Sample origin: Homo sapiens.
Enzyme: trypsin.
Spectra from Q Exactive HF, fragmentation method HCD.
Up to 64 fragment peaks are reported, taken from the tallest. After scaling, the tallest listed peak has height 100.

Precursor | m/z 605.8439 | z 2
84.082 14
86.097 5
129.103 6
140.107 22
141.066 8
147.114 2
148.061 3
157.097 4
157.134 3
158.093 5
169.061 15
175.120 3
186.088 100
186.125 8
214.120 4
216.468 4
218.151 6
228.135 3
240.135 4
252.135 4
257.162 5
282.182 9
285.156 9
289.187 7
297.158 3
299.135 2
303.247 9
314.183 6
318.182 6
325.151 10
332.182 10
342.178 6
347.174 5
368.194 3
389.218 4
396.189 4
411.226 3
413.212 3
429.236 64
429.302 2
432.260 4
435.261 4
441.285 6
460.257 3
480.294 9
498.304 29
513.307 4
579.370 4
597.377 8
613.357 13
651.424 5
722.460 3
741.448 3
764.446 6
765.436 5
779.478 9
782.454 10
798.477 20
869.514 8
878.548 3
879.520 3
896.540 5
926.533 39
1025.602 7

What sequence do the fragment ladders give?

Charge 2+ and m/z 605.8439 put the neutral mass of the precursor at 1209.673 Da.

y series, read from the C-terminus, beginning at water plus a proton (19.018):
y1 148.061: +129.043 = E
y? 332.182: +184.121 = possibly A + L/I
y? 429.236: +97.054 = P
y? 613.357: +184.121 = possibly A + L/I
y? 741.448: +128.091 = K
y? 798.477: +57.029 = G
y? 869.514: +71.037 = A
y? 926.533: +57.019 = G
y? 1025.602: +99.069 = V
Step from the final y ion to the whole peptide (MH+): 185.08 = possibly A + N, or G + Q

The b ions, taken from the N-terminus, build up from a proton (1.007):
b2 186.088: +185.081 = possibly A + N, or G + Q
b3 285.156: +99.068 = V
b4 342.178: +57.022 = G
b5 413.212: +71.034 = A
b? 782.454: +369.242 = an unread stretch
What remains between the final b ion and the whole peptide (MH+, less water)? 410.22 = an unread stretch

These singly charged ions give only part of the sequence: [185.081 Da]VGAGK[184.121 Da]P[184.121 Da]E.

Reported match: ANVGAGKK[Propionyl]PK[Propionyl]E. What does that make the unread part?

Gap 185.081 -> AN (185.080)
Gap 184.121 -> K[Propionyl] (184.121)
Gap 184.121 -> K[Propionyl] (184.121)
The peptide's calculated mass is 1209.672 Da.

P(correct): 0.90
Assignments: 186.088 b2 | 429.236 y3 | 926.533 y8 | 798.477 y6 | 169.061 b2-NH3 | 84.082 Imm-K-NH3 | 613.357 y4 | 782.454 b8 | 332.182 y2 | 325.151 b4-NH3 | 282.182 internal K[Propionyl]P | 285.156 b3 | 869.514 y7 | 186.125 internal GK | 1025.602 y9 | 129.103 internal VG-CO | 314.183 a4 | 764.446 b8-H2O | 342.178 b4 | 441.285 internal AGKK[Propionyl] | 158.093 a2 | 257.162 a3 | 396.189 b5-NH3 | 214.120 internal NV | 435.261 y7++ | 157.097 internal VG | 513.307 y9++ | 148.061 y1 | 413.212 b5 | 228.135 internal VGA | 741.448 y5 | 411.226 y3-H2O